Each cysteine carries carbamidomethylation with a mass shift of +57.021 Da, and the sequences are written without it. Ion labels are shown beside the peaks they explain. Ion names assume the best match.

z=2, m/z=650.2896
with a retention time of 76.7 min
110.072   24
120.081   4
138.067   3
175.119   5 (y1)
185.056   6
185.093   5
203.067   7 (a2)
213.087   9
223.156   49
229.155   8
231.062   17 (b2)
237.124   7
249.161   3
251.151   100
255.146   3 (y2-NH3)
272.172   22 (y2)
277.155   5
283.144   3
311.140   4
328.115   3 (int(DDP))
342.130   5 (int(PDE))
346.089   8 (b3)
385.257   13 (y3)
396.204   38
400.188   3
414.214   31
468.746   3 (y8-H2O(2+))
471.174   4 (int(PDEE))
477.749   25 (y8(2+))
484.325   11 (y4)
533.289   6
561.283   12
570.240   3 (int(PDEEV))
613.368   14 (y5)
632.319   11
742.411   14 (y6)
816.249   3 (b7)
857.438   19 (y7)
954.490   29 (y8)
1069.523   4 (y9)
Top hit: DDDPDEEVLPR
Confidence: secure
Chemical formula: C53H82N14O24 | Calculated monoisotopic mass: 1298.5626 Da

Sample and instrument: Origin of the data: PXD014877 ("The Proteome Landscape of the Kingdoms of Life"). Sample details: organism: Gallus gallus; fraction: high-pH fraction 7. Proteins were cut into peptides with trypsin. Data were collected with HCD fragmentation on Q Exactive.